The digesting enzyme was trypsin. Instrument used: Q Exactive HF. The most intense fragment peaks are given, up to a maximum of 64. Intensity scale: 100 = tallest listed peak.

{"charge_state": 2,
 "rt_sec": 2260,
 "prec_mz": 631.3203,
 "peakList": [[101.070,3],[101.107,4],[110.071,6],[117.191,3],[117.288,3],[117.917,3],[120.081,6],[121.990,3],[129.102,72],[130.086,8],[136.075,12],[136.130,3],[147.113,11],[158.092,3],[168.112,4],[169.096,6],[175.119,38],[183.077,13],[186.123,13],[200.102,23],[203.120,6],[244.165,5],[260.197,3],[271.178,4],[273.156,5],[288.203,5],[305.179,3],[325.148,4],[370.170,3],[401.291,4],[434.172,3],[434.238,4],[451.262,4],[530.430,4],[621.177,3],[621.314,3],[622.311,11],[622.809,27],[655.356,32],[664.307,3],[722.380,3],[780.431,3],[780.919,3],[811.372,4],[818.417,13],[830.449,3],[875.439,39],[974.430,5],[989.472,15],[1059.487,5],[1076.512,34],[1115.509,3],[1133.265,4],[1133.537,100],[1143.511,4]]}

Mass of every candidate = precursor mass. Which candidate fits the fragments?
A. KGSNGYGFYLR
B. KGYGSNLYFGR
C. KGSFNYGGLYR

Pick A, KGSNGYGFYLR.

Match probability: 0.99
Marked peaks: 101.107 (a1), 120.081 (Imm-F), 136.075 (Imm-Y), 158.092 (y1-NH3), 168.112 (b2-H2O), 169.096 (b2-NH3), 175.119 (y1), 186.123 (b2), 271.178 (y2-NH3), 273.156 (b3), 288.203 (y2), 370.170 (b4-NH3), 434.238 (y3-NH3), 451.262 (y3), 622.311 (parent-H2O²⁺), 622.809 (parent-NH3²⁺), 655.356 (y5), 664.307 (b7), 811.372 (b8), 818.417 (y6), 875.439 (y7), 974.430 (b9), 1059.487 (y9-NH3), 1076.512 (y9), 1133.537 (y10)